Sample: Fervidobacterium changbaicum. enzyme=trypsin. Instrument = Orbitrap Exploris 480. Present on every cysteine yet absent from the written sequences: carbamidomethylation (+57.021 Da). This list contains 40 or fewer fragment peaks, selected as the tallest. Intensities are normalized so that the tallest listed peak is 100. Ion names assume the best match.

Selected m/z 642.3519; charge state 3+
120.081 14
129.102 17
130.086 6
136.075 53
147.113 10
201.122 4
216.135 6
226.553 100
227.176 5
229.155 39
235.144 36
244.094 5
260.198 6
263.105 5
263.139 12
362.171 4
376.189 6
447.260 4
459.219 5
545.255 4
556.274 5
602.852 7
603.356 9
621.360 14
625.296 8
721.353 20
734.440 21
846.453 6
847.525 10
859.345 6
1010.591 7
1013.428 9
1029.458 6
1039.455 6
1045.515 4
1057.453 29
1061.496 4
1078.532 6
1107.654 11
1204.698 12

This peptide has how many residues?
Residues: 16.

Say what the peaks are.
147.11 = y1 | 260.20 = y2 | 621.36 = y5 | 734.44 = y6 | 847.53 = y7 | 1010.59 = y8 | 1107.65 = y9 | 1204.70 = y10 | 602.85 = y10++ | 263.14 = b2 | 721.35 = b6 | 1078.53 = b9 | 129.10 = y1-H2O | 130.09 = y1-NH3 | 603.36 = y5-H2O | 1061.50 = b9-NH3 | 235.14 = a2 | 216.14 = internal SK | 227.18 = internal IL | 244.09 = internal DQ | 263.11 = internal FD | 362.17 = internal FDV | 376.19 = internal LFD | 459.22 = internal SKDQ | 120.08 = immonium F | 136.08 = immonium Y

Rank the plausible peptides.
1. YVSKDQPPYILFDVIK (prob. 0.99)

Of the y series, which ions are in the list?
y1, y2, y5, y6, y7, y8, y9 and y10.

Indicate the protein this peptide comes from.
Maltodextrin glycosyltransferase (CBS1_04655, A0ABX5QSK9), residues 336 to 351.